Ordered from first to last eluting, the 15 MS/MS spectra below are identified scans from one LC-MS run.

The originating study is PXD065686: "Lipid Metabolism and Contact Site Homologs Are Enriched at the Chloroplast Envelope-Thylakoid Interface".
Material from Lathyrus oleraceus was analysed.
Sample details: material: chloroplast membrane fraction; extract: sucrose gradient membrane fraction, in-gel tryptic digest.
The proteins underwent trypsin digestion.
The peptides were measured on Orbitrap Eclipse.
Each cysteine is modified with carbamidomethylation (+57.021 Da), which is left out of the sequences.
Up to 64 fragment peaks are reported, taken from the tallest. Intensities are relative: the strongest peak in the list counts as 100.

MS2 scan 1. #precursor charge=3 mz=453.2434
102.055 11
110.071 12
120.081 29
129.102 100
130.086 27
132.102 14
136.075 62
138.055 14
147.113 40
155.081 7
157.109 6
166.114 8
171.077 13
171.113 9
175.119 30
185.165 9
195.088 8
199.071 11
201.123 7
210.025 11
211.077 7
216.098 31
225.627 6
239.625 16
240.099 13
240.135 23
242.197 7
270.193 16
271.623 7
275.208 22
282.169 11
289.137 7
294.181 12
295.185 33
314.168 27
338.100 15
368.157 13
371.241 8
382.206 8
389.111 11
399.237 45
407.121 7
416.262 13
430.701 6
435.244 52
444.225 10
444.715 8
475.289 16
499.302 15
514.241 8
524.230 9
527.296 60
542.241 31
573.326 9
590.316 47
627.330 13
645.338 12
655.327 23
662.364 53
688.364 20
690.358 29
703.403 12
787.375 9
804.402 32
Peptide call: IGHSM(ox)ILDAEKK
Estimated confidence: 99%
Mods: oxidation on M5; Explained intensity: 30%; Protein: Cysteine synthase (KIW84_073094, A0A9D4VMZ2); Neutral mass: 1356.708 Da; Order not shown by the fragments: I1-G2, H3-M5, A9-E10
Matched peaks:
* 129.10 = y1-H2O
* 590.32 = y5
* 147.11 = y1
* 542.24 = b5
* 130.09 = y1-NH3
* 655.33 = b6
* 275.21 = y2
* 475.29 = y4
* 627.33 = a6
* 110.07 = imm. H
* 703.40 = y6
* 102.06 = imm. E
* 171.11 = b2
* 524.23 = b5-H2O
* 271.62 = b5++

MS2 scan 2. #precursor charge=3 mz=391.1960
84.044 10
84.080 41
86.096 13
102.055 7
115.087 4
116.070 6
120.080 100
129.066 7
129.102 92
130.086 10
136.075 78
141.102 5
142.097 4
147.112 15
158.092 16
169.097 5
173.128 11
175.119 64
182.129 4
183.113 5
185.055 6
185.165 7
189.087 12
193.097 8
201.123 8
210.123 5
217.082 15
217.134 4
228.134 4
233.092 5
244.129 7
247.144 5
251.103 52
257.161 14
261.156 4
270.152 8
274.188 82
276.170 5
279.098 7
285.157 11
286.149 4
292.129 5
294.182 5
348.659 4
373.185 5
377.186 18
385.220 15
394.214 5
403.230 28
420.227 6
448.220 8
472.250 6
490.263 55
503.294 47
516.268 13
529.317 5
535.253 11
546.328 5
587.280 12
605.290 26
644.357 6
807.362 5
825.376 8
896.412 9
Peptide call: FKAGYDSEVR
Estimated confidence: 99%
Mods: none; Explained intensity: 63%; Protein: Outer envelope pore protein 37, chloroplastic (OEP37, Q4LDF9); Neutral mass: 1170.566 Da; Order not shown by the fragments: F1-K2, G4-Y5
Matched peaks:
* 120.08 = imm. F
* 274.19 = y2
* 136.08 = imm. Y
* 175.12 = y1
* 490.26 = y4
* 251.10 = internal YD-CO
* 84.08 = imm. K-NH3
* 403.23 = y3
* 605.29 = y5
* 158.09 = y1-NH3
* 385.22 = y3-H2O
* 217.08 = internal SE
* 257.16 = y2-NH3
* 189.09 = internal SE-CO
* 587.28 = y5-H2O
* 84.04 = imm. E-H2O
* 896.41 = y8
* 825.38 = y7
* 102.06 = imm. E
* 129.07 = internal AG
* 279.10 = internal YD
* 472.25 = y4-H2O
* 420.23 = internal KAGY
* 276.17 = b2
* 807.36 = y7-H2O
* 292.13 = internal AGY

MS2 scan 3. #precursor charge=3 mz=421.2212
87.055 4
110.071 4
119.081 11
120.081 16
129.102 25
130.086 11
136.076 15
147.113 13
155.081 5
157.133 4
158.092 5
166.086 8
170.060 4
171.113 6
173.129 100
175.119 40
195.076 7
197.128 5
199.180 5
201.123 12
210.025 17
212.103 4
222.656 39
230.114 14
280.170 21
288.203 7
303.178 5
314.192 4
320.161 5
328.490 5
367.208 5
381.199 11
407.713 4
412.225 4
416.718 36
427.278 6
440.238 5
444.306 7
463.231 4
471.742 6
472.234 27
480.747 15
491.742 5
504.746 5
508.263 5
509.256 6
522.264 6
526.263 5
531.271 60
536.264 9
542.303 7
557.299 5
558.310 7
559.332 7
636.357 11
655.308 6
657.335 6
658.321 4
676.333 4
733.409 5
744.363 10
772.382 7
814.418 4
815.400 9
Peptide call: SLTQASDDLRR
Estimated confidence: 99%
Mods: none; Explained intensity: 62%; Protein: Protein TRIGALACTOSYLDIACYLGLYCEROL 2 (KIW84_055277, A0A9D4WXR6); Neutral mass: 1260.642 Da; Order not shown by the fragments: S1-L2, S6-D7, L9-R10
Matched peaks:
* 173.13 = a2
* 531.27 = y9++
* 175.12 = y1
* 222.66 = y3++
* 416.72 = y7++
* 472.23 = y8-NH3++
* 280.17 = y4++
* 480.75 = y8++
* 230.11 = internal TQ
* 201.12 = b2
* 381.20 = y6++
* 744.36 = y6-NH3
* 815.40 = y7-NH3
* 444.31 = y3
* 542.30 = y4-NH3
* 559.33 = y4
* 471.74 = y8-H2O++
* 522.26 = y9-H2O++
* 427.28 = y3-NH3
* 657.34 = y5-NH3
* 158.09 = y1-NH3
* 212.10 = internal TQ-H2O
* 407.71 = y7-H2O++
* 314.19 = y2-NH3
* 814.42 = y7-H2O

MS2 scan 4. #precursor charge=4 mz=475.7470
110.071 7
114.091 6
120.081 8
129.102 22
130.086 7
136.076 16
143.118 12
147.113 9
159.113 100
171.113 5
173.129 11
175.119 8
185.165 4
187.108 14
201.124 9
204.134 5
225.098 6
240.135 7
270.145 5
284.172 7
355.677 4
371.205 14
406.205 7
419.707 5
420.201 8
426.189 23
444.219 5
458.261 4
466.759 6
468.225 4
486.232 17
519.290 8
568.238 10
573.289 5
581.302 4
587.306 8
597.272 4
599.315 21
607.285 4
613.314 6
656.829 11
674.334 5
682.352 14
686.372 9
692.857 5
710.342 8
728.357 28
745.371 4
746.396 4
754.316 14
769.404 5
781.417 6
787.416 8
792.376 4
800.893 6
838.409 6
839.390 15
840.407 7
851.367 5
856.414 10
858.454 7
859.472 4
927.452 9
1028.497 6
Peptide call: SVLSEKEVTAQELDSHK
Estimated confidence: 99%
Mods: none; Explained intensity: 58%; Protein: Uncharacterized protein (KIW84_074098, A0A9D4VSV0); Neutral mass: 1898.959 Da; Order not shown by the fragments: S1-V2, S4-E5, K6-V8
Matched peaks:
* 159.11 = a2
* 728.36 = y6
* 129.10 = y1-H2O
* 599.32 = y5
* 486.23 = y4
* 839.39 = y7-NH3
* 371.21 = y3
* 187.11 = b2
* 173.13 = internal LS-CO
* 856.41 = y7
* 201.12 = internal LS
* 147.11 = y1
* 927.45 = y8
* 420.20 = y7-NH3++
* 710.34 = y6-H2O
* 110.07 = imm. H
* 284.17 = y2
* 130.09 = y1-NH3
* 800.89 = y14++
* 1028.50 = y9
* 838.41 = y7-H2O
* 225.10 = internal SH
* 692.86 = y12++
* 419.71 = y7-H2O++
* 792.38 = y14-NH3++
* 458.26 = internal LSEK
* 468.23 = y4-H2O
* 355.68 = y6-H2O++
* 581.30 = y5-H2O

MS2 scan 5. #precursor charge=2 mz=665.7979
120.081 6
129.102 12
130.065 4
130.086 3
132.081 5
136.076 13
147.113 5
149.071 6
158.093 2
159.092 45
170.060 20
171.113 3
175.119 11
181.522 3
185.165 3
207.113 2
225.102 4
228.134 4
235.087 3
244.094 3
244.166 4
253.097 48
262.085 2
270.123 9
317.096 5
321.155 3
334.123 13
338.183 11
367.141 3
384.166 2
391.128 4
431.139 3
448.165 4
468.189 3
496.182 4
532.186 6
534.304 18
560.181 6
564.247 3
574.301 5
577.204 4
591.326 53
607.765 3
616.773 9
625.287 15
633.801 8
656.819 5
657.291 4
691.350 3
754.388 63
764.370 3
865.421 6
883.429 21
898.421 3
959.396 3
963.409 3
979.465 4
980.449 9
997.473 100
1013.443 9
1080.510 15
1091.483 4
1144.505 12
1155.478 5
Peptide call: WM(ox)NEYGPVYR
Estimated confidence: 99%
Mods: oxidation on M2; Explained intensity: 67%; Protein: Carotene epsilon-monooxygenase, chloroplastic (KIW84_062084, A0A9D5A5C6); Neutral mass: 1329.581 Da; Order not shown by the fragments: P7-V8
Matched peaks:
* 997.47 = y8
* 754.39 = y6
* 591.33 = y5
* 159.09 = imm. W
* 883.43 = y7
* 534.30 = y4
* 1080.51 = y9-CH4SO
* 334.12 = b2
* 136.08 = imm. Y
* 1144.51 = y9
* 175.12 = y1
* 338.18 = y2
* 270.12 = b2-CH4SO
* 980.45 = y8-NH3
* 633.80 = parent-CH4SO++
* 865.42 = y7-H2O
* 560.18 = b4-NH3
* 574.30 = y5-NH3
* 657.29 = parent-NH3++
* 391.13 = internal M(ox)NE
* 448.17 = b3
* 577.20 = b4
* 979.47 = y8-H2O
* 564.25 = y9-NH3++
* 431.14 = b3-NH3
* 321.16 = y2-NH3
* 244.09 = internal NE
* 262.09 = internal M(ox)N
* 384.17 = b3-CH4SO
* 158.09 = y1-NH3

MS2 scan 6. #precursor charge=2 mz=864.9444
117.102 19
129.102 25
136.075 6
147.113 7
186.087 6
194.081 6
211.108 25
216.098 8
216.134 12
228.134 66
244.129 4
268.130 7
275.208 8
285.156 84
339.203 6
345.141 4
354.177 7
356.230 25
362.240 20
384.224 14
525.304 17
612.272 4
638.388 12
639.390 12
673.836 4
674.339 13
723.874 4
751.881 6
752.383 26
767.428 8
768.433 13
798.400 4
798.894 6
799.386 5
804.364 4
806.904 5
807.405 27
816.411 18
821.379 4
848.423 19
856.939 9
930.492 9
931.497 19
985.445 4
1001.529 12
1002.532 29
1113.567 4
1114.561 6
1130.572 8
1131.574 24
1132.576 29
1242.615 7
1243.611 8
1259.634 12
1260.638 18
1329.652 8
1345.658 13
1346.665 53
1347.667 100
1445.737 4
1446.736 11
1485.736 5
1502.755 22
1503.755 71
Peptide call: VQGVSQEAYELYSKK
Estimated confidence: 99%
Mods: none; Explained intensity: 35%; Neutral mass: 1727.874 Da; Order not shown by the fragments: V1-Q2, S5-Q6
Matched peaks:
* 285.16 = b3
* 228.13 = b2
* 211.11 = b2-NH3
* 129.10 = y1-H2O
* 356.23 = a4
* 362.24 = y3
* 525.30 = y4
* 384.22 = b4
* 1345.66 = y11
* 1001.53 = y8
* 638.39 = y5
* 930.49 = y7
* 1130.57 = y9
* 275.21 = y2
* 767.43 = y6
* 268.13 = b3-NH3
* 147.11 = y1
* 136.08 = imm. Y
* 345.14 = internal SQE
* 244.13 = internal GVS

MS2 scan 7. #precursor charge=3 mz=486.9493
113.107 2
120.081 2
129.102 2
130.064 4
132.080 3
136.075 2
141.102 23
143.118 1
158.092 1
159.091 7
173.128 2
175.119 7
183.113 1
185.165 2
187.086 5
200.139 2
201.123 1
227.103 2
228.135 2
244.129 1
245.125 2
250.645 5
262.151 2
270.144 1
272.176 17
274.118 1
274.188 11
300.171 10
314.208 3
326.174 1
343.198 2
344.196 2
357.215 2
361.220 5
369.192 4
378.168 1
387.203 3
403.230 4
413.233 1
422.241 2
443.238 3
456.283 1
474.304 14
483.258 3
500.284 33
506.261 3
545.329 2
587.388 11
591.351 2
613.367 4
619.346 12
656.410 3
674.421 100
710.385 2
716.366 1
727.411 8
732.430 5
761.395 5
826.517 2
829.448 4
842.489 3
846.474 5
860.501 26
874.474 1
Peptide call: KDVYLLNLPEVR
Estimated confidence: 99%
Mods: none; Explained intensity: 29%; Protein: Saccharopine dehydrogenase NADP binding domain-containing protein (KIW84_074118, A0A9D4VRV3); Neutral mass: 1457.826 Da; Order not shown by the fragments: K1-D2
Matched peaks:
* 500.28 = y4
* 619.35 = b5
* 274.19 = y2
* 727.41 = y6
* 175.12 = y1
* 250.65 = y4++
* 846.47 = b7
* 732.43 = b6
* 403.23 = y3
* 613.37 = y5
* 829.45 = b7-NH3
* 506.26 = b4
* 483.26 = y4-NH3
* 227.10 = b2-NH3
* 710.39 = y6-NH3
* 343.20 = b3
* 136.08 = imm. Y
* 591.35 = a5
* 244.13 = b2
* 378.17 = internal DVY
* 158.09 = y1-NH3
* 326.17 = b3-NH3

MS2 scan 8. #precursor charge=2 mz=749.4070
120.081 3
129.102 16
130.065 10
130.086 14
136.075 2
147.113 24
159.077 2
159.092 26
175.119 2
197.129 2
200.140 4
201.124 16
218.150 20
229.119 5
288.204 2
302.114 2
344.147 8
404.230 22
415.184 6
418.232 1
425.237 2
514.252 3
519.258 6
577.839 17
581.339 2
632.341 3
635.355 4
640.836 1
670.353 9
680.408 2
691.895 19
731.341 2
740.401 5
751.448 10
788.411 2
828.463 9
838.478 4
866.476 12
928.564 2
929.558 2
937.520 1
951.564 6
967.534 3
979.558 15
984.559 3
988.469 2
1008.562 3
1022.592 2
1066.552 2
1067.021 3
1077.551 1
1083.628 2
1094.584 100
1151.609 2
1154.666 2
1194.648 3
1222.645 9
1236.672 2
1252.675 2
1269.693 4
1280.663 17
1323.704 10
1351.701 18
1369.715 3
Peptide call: DLDAVRPVIDWAK
Estimated confidence: 99%
Mods: none; Explained intensity: 85%; Protein: Chloroplast stem-loop binding protein of 41 kDa a (KIW84_061687, A0A9D4W580); Neutral mass: 1496.799 Da; Order not shown by the fragments: P7-V8
Matched peaks:
* 1094.58 = b10
* 159.09 = imm. W
* 147.11 = y1
* 404.23 = y3
* 218.15 = y2
* 691.90 = y12++
* 1351.70 = b12
* 577.84 = y10++
* 1280.66 = b11
* 129.10 = y1-H2O
* 201.12 = a2
* 979.56 = b9
* 130.09 = y1-NH3
* 866.48 = b8
* 1323.70 = a12
* 670.35 = b6
* 828.46 = y7
* 344.15 = b3
* 951.56 = a9
* 519.26 = y4
* 415.18 = b4
* 740.40 = parent-H2O++
* 229.12 = b2
* 200.14 = y2-H2O
* 1269.69 = y11
* 635.36 = y11++
* 838.48 = a8
* 984.56 = y8
* 967.53 = y8-NH3
* 632.34 = y5
* 514.25 = b5
* 1083.63 = y9
* 1154.67 = y10
* 302.11 = internal DW
* 1252.68 = y11-NH3
* 197.13 = internal PV
* 640.84 = b11++
* 1077.55 = b10-NH3

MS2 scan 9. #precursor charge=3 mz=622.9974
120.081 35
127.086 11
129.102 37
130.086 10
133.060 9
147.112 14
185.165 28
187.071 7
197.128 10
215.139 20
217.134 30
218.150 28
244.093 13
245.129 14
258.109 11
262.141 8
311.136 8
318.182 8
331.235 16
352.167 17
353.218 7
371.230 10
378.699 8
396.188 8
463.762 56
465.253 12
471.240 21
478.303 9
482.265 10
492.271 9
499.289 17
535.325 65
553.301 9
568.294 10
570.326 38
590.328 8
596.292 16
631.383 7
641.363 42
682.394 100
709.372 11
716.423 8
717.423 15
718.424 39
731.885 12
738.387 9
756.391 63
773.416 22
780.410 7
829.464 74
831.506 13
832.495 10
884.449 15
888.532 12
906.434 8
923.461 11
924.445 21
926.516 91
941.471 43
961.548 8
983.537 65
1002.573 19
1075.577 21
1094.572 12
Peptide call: KLEQAADQGPFFGFIAK
Estimated confidence: 99%
Mods: none; Explained intensity: 77%; Protein: Light-harvesting complex-like protein ohp2 (KIW84_065149, A0A9D5A721); Neutral mass: 1865.970 Da; Order not shown by the fragments: K1-E3
Matched peaks:
* 682.39 = y6
* 926.52 = y8
* 829.46 = y7
* 983.54 = y9
* 535.33 = y5
* 756.39 = b7
* 463.76 = y8++
* 941.47 = b9
* 641.36 = b6
* 570.33 = b5
* 129.10 = y1-H2O
* 120.08 = imm. F
* 217.13 = internal PF-CO
* 218.15 = y2
* 924.45 = b9-NH3
* 471.24 = b9++
* 352.17 = internal FFG
* 499.29 = b4
* 596.29 = internal PFFGF
* 331.24 = y3
* 884.45 = b8
* 245.13 = internal PF
* 147.11 = y1
* 244.09 = internal DQ
* 1094.57 = y10-NH3
* 465.25 = internal FGFI
* 258.11 = internal EQ
* 709.37 = internal PFFGFI
* 923.46 = b9-H2O
* 130.09 = y1-NH3
* 482.27 = b4-NH3
* 371.23 = b3
* 738.39 = b7-H2O
* 553.30 = b5-NH3
* 478.30 = y4
* 492.27 = y9++
* 378.70 = b7++
* 318.18 = internal GFI
* 353.22 = b3-H2O
* 187.07 = internal AD

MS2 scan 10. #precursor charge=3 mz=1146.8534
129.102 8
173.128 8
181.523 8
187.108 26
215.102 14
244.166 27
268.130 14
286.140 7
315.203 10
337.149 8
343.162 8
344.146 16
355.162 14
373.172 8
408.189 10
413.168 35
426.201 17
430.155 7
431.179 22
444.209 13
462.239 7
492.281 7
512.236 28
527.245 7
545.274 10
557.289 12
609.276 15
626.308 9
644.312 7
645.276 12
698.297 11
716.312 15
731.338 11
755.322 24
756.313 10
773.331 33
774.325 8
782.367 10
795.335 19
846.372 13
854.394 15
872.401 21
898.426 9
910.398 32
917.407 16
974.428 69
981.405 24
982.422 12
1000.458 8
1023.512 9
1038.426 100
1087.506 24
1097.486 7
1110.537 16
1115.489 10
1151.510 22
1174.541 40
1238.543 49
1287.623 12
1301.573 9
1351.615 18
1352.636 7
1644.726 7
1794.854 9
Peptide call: DVESVDAGVQGDELETPSTSAISIGADADM(ox)M(ox)APK
Estimated confidence: 98%
Mods: oxidation on M30 and oxidation on M31; Explained intensity: 75%; Protein: Ribosomal 40S subunit protein S10A (KIW84_054756, A0A9D4WV44); Neutral mass: 3437.538 Da; Order not shown by the fragments: D1-V2, V5-D6, G11-T16, P17-A21, A26-D27, A28-D29, P33-K34
Matched peaks:
* 1038.43 = y10
* 974.43 = y10-CH4SO
* 1238.54 = y12
* 1174.54 = y12-CH4SO
* 413.17 = b4-H2O
* 773.33 = b8
* 512.24 = b5-H2O
* 244.17 = y2
* 187.11 = a2
* 1087.51 = y11-CH4SO
* 981.41 = y9
* 755.32 = b8-H2O
* 1151.51 = y11
* 431.18 = b4
* 872.40 = b9
* 795.34 = y7
* 1351.62 = y13
* 917.41 = y9-CH4SO
* 344.15 = b3
* 854.39 = b9-H2O
* 716.31 = b7
* 609.28 = y5
* 215.10 = b2
* 444.21 = internal PSTSA
* 846.37 = y8-CH4SO
* 1287.62 = y13-CH4SO
* 645.28 = b6
* 698.30 = b7-H2O
* 731.34 = y7-CH4SO
* 315.20 = y3
* 545.27 = y5-CH4SO
* 1000.46 = b10
* 343.16 = internal VDAG
* 129.10 = y1-H2O
* 373.17 = internal SVDA
* 286.14 = internal VDA
* 430.16 = internal QGDE
* 1644.73 = b16
* 462.24 = y4

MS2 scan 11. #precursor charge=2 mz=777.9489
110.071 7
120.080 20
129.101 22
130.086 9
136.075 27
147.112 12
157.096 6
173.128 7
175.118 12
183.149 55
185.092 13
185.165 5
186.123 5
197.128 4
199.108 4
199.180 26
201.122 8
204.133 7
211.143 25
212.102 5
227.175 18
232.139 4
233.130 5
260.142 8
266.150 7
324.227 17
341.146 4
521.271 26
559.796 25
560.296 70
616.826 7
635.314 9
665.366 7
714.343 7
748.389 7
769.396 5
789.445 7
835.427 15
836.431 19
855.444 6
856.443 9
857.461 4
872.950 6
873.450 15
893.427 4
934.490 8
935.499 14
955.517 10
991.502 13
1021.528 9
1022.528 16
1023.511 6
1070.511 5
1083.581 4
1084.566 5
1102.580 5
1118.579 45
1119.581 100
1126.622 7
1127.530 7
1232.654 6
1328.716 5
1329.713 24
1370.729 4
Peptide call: ILPLPSVSLNPNYK
Estimated confidence: 99%
Mods: none; Explained intensity: 31%; Protein: Phosphoribulokinase/uridine kinase domain-containing protein (KIW84_032114, A0A9D4XU28); Neutral mass: 1553.883 Da; Order not shown by the fragments: S8-L9, P11-Y13
Matched peaks:
* 1118.58 = y10
* 136.08 = imm. Y
* 521.27 = y4
* 199.18 = a2
* 559.80 = y10++
* 129.10 = y1-H2O
* 227.18 = b2
* 324.23 = b3
* 835.43 = y7
* 147.11 = y1
* 635.31 = y5
* 1021.53 = y9
* 130.09 = y1-NH3
* 934.49 = y8
* 1328.72 = y12

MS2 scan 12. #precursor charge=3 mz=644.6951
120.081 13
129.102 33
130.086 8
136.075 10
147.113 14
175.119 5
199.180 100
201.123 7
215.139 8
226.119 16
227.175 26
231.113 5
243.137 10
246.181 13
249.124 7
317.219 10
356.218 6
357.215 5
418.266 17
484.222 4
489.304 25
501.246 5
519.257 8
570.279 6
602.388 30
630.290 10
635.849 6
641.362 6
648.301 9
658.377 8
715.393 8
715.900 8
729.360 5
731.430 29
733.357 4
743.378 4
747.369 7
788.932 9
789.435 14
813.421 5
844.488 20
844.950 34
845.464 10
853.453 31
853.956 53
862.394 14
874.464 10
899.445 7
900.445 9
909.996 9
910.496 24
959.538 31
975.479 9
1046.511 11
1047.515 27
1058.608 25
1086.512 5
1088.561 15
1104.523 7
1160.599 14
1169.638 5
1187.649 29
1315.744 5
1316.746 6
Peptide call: IIEFNKEVDLELATAVK
Estimated confidence: 99%
Mods: none; Explained intensity: 66%; Neutral mass: 1931.063 Da; Order not shown by the fragments: none
Matched peaks:
* 199.18 = a2
* 853.96 = y15++ isotope
* 129.10 = y1-H2O
* 853.45 = y15++
* 959.54 = y9
* 602.39 = y6
* 731.43 = y7
* 1187.65 = y11
* 227.18 = b2
* 1058.61 = y10
* 489.30 = y5
* 418.27 = y4
* 1088.56 = b9
* 789.44 = y14++ isotope
* 147.11 = y1
* 246.18 = y2
* 120.08 = imm. F
* 317.22 = y3
* 874.46 = b7
* 788.93 = y14++
* 910.00 = y16++
* 715.90 = y13++ isotope
* 658.38 = y12++
* 130.09 = y1-NH3
* 715.39 = y13++
* 519.26 = internal EFNK
* 201.12 = y4-NH3++
* 356.22 = b3
* 1316.75 = y12 isotope
* 1315.74 = y12
* 357.22 = y7-H2O++
* 1169.64 = y11-H2O

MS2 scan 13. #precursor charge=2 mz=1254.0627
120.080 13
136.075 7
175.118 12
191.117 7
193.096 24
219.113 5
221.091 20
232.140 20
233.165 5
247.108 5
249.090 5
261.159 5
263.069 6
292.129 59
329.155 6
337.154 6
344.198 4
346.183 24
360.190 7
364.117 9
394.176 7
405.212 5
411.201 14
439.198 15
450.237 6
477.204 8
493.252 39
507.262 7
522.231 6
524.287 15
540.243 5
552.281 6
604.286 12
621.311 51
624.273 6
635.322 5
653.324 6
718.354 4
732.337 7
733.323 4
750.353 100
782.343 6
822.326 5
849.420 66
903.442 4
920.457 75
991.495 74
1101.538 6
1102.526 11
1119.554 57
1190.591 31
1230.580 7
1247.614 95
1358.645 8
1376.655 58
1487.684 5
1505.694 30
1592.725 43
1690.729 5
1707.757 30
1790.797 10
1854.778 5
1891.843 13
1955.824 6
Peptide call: GYAFLTM(ox)DSEEGAQAAVEQFNGR
Estimated confidence: 99%
Mods: oxidation on M7; Explained intensity: 93%; Protein: RRM domain-containing protein (KIW84_023984, A0A9D4YED9); Neutral mass: 2506.111 Da; Order not shown by the fragments: G1-Y2
Matched peaks:
* 750.35 = y6
* 1247.61 = y12
* 920.46 = y8
* 991.50 = y9
* 849.42 = y7
* 292.13 = b3
* 1376.66 = y13
* 1119.55 = y10
* 621.31 = y5
* 1592.73 = y15
* 493.25 = y4
* 1190.59 = y11
* 1707.76 = y16
* 1505.69 = y14
* 346.18 = y3
* 193.10 = a2
* 232.14 = y2
* 221.09 = b2
* 524.29 = a5
* 439.20 = b4
* 411.20 = a4
* 1891.84 = y18-CH4SO
* 120.08 = imm. F
* 604.29 = y5-NH3
* 175.12 = y1
* 1102.53 = y10-NH3
* 1790.80 = y17-CH4SO
* 364.12 = internal TM(ox)D
* 477.20 = internal LTM(ox)D
* 1358.65 = y13-H2O
* 191.12 = internal AF-CO
* 136.08 = imm. Y
* 732.34 = y6-H2O
* 1230.58 = y12-NH3
* 1101.54 = y10-H2O
* 263.07 = internal M(ox)D
* 329.16 = y3-NH3
* 653.32 = b6
* 1955.82 = y18
* 552.28 = b5
* 1854.78 = y17
* 261.16 = internal FL
* 1487.68 = y14-H2O
* 233.17 = internal FL-CO
* 219.11 = internal AF
* 1690.73 = y16-NH3
* 249.09 = internal TM(ox)
* 635.32 = b6-H2O
* 733.32 = y6-NH3

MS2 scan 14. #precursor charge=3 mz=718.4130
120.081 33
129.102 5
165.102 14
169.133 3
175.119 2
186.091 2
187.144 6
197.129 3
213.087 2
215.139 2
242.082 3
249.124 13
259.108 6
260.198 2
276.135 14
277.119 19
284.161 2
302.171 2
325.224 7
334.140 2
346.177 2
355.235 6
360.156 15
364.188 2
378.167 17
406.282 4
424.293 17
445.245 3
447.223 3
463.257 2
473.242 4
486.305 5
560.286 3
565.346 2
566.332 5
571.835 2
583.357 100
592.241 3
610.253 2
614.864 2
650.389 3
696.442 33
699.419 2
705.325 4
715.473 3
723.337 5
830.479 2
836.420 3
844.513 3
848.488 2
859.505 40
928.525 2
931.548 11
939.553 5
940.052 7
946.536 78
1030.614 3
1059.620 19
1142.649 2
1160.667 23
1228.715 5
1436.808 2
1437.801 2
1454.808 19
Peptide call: FQPVKVPEPTVSETIQILK
Estimated confidence: 99%
Mods: none; Explained intensity: 27%; Protein: Uncharacterized protein (KIW84_071019, A0A9D4VH92); Neutral mass: 2152.217 Da; Order not shown by the fragments: F1-Q2, P3-V6, P7-E8, T14-Q16, L18-K19
Matched peaks:
* 120.08 = imm. F
* 1454.81 = y13
* 424.29 = internal PVKV
* 276.14 = b2
* 931.55 = y8
* 325.22 = internal PVK
* 940.05 = y17++ isotope
* 259.11 = b2-NH3
* 355.24 = internal IQI
* 187.14 = y3++
* 939.55 = y17++
* 1228.72 = y11
* 566.33 = y10++
* 129.10 = y1-H2O
* 844.51 = y7
* 1030.61 = y9
* 715.47 = y6
* 650.39 = internal PVKVPE
* 699.42 = b6
* 614.86 = y11++
* 463.26 = b8++
* 1437.80 = y13-H2O isotope
* 1436.81 = y13-H2O
* 260.20 = y2
Further peaks fit a co-eluting peptide: FETLSYLPPLTR (2+), giving y1 175.12, b2 277.12, b3 378.17, y4 486.31, y5 583.36, y6 696.44, y7 859.51, y8 946.54, y9 1059.62, y10 1160.67

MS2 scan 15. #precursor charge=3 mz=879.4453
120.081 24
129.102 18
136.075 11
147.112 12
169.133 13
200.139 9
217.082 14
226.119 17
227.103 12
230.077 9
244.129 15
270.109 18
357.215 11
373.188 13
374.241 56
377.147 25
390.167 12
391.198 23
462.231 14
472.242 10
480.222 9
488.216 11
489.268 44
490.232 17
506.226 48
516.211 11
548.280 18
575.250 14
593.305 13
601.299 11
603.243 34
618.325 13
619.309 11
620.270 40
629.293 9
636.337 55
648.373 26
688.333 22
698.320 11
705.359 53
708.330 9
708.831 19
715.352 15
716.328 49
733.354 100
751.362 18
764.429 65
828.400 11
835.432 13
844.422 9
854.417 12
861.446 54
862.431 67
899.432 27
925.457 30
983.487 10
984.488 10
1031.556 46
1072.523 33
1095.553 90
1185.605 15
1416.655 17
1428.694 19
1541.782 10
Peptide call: EHNVLGGFAFIGEGIPVATGAAFSM(ox)K
Estimated confidence: 90%
Mods: oxidation on M25; Explained intensity: 26%; Protein: Pyruvate dehydrogenase E1 component subunit alpha (KIW84_045578, A0A9D4XLG9); Neutral mass: 2635.314 Da; Order not shown by the fragments: E1-V4, G6-F8, G12-G14, P16-V17, T19-M25
Matched peaks:
* 1095.55 = y11
* 1031.56 = y11-CH4SO
* 1072.52 = b10
* 925.46 = b9
* 899.43 = y9
* 120.08 = imm. F
* 1428.69 = b14
* 129.10 = y1-H2O
* 548.28 = y11++
* 1185.61 = b11
* 835.43 = y9-CH4SO
* 593.31 = b5
* 854.42 = b8
* 147.11 = y1
* 828.40 = y8
* 1541.78 = b15
* 480.22 = b4